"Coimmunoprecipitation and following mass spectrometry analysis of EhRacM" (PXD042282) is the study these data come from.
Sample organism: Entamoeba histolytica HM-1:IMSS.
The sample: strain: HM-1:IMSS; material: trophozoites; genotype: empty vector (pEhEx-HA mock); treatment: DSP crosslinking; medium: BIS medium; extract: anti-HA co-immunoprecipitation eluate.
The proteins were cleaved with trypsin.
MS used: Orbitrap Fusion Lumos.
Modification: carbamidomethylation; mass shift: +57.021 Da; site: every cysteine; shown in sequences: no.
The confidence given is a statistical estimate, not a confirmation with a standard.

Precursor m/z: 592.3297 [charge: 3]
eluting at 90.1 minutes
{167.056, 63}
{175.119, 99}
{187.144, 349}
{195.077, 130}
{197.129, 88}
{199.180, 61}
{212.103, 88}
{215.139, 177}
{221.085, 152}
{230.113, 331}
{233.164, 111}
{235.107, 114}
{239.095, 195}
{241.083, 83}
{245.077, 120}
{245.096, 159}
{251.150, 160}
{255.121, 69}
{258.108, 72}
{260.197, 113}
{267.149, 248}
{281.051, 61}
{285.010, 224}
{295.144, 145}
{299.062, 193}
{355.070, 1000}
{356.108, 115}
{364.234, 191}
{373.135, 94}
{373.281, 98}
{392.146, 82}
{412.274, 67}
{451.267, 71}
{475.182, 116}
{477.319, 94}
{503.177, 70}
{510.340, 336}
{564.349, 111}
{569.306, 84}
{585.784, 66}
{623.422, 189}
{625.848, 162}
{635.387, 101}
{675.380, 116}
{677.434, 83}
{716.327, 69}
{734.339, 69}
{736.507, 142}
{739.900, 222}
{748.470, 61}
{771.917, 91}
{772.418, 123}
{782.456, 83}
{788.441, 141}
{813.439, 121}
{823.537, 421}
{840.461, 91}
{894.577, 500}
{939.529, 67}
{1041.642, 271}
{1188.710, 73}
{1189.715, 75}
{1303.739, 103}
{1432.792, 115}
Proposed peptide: ITQEDFFASLIHLIK
How sure: very strong
Could also be: n/a
Calculated mass: 1773.9665 Da
Explained intensity: 41%
Bond coverage: 12 of 14
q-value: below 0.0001
From protein: Ras-GEF domain-containing protein (EHI_048620, C4M2X5)
Residues: 321-335
Neutral mass: 1773.967 Da
Order not fixed by the main ion series: I1-T2, I14-K15
Ion assignments: 260.197 y2; 373.281 y3; 187.144 y3^2+; 510.340 y4; 623.422 y5; 736.507 y6; 823.537 y7; 412.274 y7^2+; 894.577 y8; 1041.642 y9; 1188.710 y10; 1303.739 y11; 1432.792 y12; 215.139 b2; 734.339 b6; 771.917 y13-H2O^2+; 772.418 y13-NH3^2+; 197.129 b2-H2O; 716.327 b6-H2O; 364.234 LIH internal; 373.135 QED internal; 392.146 EDF internal; 451.267 SLIH internal; 477.319 LIHL internal; 1189.715 y10 13C